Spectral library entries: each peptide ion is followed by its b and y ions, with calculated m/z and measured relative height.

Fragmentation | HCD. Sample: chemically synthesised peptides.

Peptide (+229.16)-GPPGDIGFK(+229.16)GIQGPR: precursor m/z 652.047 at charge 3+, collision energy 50
> 165.100 300 y3²⁺
> 175.119 3799 y1
> 229.130 200 y4²⁺
> 272.172 1400 y2
> 287.192 10000 b1
> 329.193 2200 y3
> 384.244 1899 b2
> 457.252 1400 y4
> 538.319 1400 b4
> 570.336 700 y5
> 627.357 1801 y6
> 651.398 600 y10²⁺
> 653.346 9102 b5
> 664.392 400 b9²⁺
> 692.903 300 b10²⁺
> 766.430 600 b6
> 785.949 200 y13²⁺
> 823.451 1400 b7
> 970.520 600 b8
> 1188.705 800 y9
> 1301.789 600 y10
> 1570.890 500 y13

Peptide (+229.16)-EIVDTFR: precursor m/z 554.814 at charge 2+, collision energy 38
> 175.119 5400 y1
> 322.187 600 y2
> 359.213 3201 b1
> 423.235 10000 y3
> 472.297 2400 b2
> 538.262 400 y4
> 571.365 1700 b3
> 637.330 600 y5
> 686.392 7598 b4
> 750.414 1200 y6
> 787.440 1899 b5
> 934.508 500 b6

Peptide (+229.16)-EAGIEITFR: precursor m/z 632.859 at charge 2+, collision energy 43
> 175.119 8901 y1
> 322.187 1600 y2
> 359.213 4700 b1
> 418.237 200 y7²⁺
> 423.235 1100 y3
> 430.250 1801 b2
> 487.271 5801 b3
> 536.319 3301 y4
> 600.355 5601 b4
> 665.362 600 y5
> 729.398 10000 b5
> 778.446 300 y6
> 835.467 1100 y7
> 842.482 1801 b6
> 906.504 2700 y8
> 943.530 500 b7

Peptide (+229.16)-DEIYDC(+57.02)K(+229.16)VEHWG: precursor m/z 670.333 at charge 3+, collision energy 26
> 262.119 1000 y2
> 345.197 200 b1
> 399.178 1400 y3
> 474.240 200 b2
> 528.220 400 y4
> 572.792 1600 y7²⁺
> 587.324 600 b3
> 627.289 200 y5
> 630.306 200 y8²⁺
> 691.855 1700 b7²⁺
> 741.389 2300 b8²⁺
> 750.387 400 b4
> 768.379 100 y10²⁺
> 805.910 10000 b9²⁺
> 832.901 100 y11²⁺
> 865.414 1700 b5
> 874.440 7202 b10²⁺

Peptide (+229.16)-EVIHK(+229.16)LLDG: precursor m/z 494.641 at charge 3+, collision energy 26
> 191.066 714 y2
> 304.150 714 y3
> 354.716 6430 b4²⁺
> 417.234 714 y4
> 456.279 1785 y6²⁺
> 458.281 3215 b2
> 533.345 10000 b5²⁺
> 562.355 357 y8²⁺
> 571.365 7498 b3
> 589.887 3928 b6²⁺
> 646.429 1429 b7²⁺
> 774.492 4285 y5
> 911.551 1429 y6

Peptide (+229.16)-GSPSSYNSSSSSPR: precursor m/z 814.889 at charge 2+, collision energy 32
> 175.119 1300 y1
> 272.172 2000 y2
> 287.192 2900 b1
> 374.224 10000 b2
> 558.308 1000 b4
> 645.341 1100 b5
> 808.404 2300 b6
> 821.375 1200 y8
> 922.447 1200 b7
> 1009.479 1300 b8
> 1071.470 1600 y10
> 1158.502 1300 y11
> 1183.543 1100 b10
> 1255.555 9702 y12
> 1270.575 1899 b11
> 1342.587 2300 y13
> 1357.607 3601 b12

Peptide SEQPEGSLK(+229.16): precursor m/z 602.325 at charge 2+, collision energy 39
> 217.082 5000 b2
> 345.140 1400 b3
> 376.276 8398 y1
> 430.258 3799 y6²⁺
> 442.193 100 b4
> 489.360 3899 y2
> 576.392 2300 y3
> 633.413 8999 y4
> 762.456 3601 y5
> 859.509 10000 y6

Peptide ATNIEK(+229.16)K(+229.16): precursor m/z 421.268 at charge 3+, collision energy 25
> 173.092 1250 b2
> 367.270 2500 y2²⁺
> 376.276 2500 y1
> 400.219 2500 b4
> 431.792 10000 y3²⁺
> 488.334 5000 y4²⁺
> 545.355 8750 y5²⁺

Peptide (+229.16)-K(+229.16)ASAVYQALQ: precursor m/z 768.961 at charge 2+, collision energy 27
> 147.076 1100 y1
> 260.160 700 y2
> 331.198 200 y3
> 458.305 500 b5²⁺
> 459.256 200 y4
> 539.837 600 b6²⁺
> 587.428 100 b1
> 603.866 3799 b7²⁺
> 622.320 200 y5
> 639.385 10000 b8²⁺
> 695.927 6499 b9²⁺
> 816.534 200 b4
> 915.603 600 b5
> 1078.666 400 b6
> 1206.725 400 b7
> 1277.762 500 b8
> 1390.846 200 b9

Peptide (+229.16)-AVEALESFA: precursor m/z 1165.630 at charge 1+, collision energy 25
> 301.207 1200 b1
> 400.276 2200 b2
> 529.318 3701 b3
> 600.355 4800 b4
> 713.440 7002 b5
> 842.482 10000 b6
> 929.514 5898 b7
> 1076.583 3301 b8

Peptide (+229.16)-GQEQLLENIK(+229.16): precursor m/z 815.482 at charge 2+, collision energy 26
> 287.192 1400 b1
> 376.276 10000 y1
> 415.250 2400 b2
> 489.360 2400 y2
> 544.293 5200 b3
> 603.403 6099 y3
> 672.351 3999 b4
> 732.445 5298 y4
> 785.435 5898 b5
> 845.529 5200 y5
> 898.520 4900 b6
> 958.613 2500 y6
> 1027.562 5498 b7
> 1086.672 3000 y7
> 1141.605 3701 b8
> 1215.715 1500 y8
> 1254.689 4700 b9
> 1343.773 600 y9

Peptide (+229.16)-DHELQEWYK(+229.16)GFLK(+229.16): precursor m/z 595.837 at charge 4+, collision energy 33
> 241.632 2600 b2²⁺
> 306.153 10000 b3²⁺
> 345.197 1801 b1
> 362.695 3899 b4²⁺
> 376.276 3201 y1
> 426.724 5200 b5²⁺
> 482.256 5698 b2
> 489.360 3000 y2
> 491.246 4199 b6²⁺
> 525.857 6401 y5²⁺
> 563.300 200 b9³⁺
> 582.307 200 b10³⁺
> 584.285 600 b7²⁺
> 607.389 9302 y6²⁺
> 611.299 5898 b3
> 636.428 700 y3
> 665.817 200 b8²⁺
> 693.450 2900 y4
> 700.429 6401 y7²⁺
> 724.383 3201 b4
> 764.950 4900 y8²⁺
> 828.979 2300 y9²⁺
> 852.441 600 b5
> 885.521 300 y10²⁺
> 981.484 800 b6